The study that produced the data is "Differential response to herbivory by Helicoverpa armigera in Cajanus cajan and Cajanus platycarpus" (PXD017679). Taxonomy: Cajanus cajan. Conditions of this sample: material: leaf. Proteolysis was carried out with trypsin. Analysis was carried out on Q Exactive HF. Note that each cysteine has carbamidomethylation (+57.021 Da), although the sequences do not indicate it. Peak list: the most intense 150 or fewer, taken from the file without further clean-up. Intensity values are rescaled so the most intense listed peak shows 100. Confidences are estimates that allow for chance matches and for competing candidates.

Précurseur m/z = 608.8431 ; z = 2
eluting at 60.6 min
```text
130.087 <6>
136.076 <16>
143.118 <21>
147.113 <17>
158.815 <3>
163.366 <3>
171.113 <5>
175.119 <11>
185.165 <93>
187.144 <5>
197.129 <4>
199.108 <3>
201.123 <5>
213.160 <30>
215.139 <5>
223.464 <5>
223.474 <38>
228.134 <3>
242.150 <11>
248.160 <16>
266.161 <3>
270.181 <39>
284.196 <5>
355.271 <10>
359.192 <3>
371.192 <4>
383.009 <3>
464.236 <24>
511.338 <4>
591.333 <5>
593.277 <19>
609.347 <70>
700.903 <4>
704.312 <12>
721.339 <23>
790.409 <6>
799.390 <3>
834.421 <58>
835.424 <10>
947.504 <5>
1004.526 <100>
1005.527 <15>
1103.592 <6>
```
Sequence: LVGILQESETK (confidence 0.99)
Elemental formula: C53H93N13O19
Calculated mass: 1215.6711 Da
Mass error: +0.5 ppm
Share of listed intensity explained: 71%
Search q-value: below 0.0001
From protein: Serine aminopeptidase S33 domain-containing protein (KK1_003822, A0A151SRV7)
Species: Cajanus cajan
Stretches of unproven order: S8-E9
Identified fragments: 130.087 is y1-17; 143.118 is int GI-28; 147.113 is y1; 171.113 is int GI; 185.165 is a2; 213.160 is b2; 242.150 is int LQ; 248.160 is y2; 270.181 is b3; 284.196 is int GIL; 359.192 is y3-18; 371.192 is int LQE; 464.236 is y4; 593.277 is y5; 704.312 is y6-17; 721.339 is y6; 834.421 is y7; 835.424 is y7 iso1; 947.504 is y8; 1004.526 is y9; 1005.527 is y9 iso1; 1103.592 is y10